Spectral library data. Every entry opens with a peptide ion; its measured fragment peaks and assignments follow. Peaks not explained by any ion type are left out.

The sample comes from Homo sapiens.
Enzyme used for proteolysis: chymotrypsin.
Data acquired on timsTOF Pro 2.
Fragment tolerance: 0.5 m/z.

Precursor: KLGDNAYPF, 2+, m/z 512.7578
<pre>
(263.17,40) y2
(414.26,5) b4
(426.23,11) y3
(528.30,10) b5
(571.34,18) a6
(581.33,5) b6-H2O
(582.31,9) b6-NH3
(599.34,36) b6
(600.34,7) b6 iso1
(744.38,4) b7-H2O
(745.36,17) b7-NH3
(746.37,6) b7-NH3 iso1
(762.39,100) b7
(763.39,31) b7 iso1
</pre>
Confidence in the match: firm

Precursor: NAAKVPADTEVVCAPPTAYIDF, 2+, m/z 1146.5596
<pre>
(394.23,9) y3
(484.31,12) b5
(557.29,27) y4
(923.44,100) y8
(924.45,62) y8 iso1
(949.97,21) b19++
(1006.50,13) b20++
(1018.49,9) y19++
(1054.01,9) y20++
(1064.00,23) b21++
(1096.55,27) b11
(1195.60,45) b12
(1298.60,12) b13
(1369.64,35) b14
(1370.64,17) b14 iso1
</pre>
Confidence in the match: firm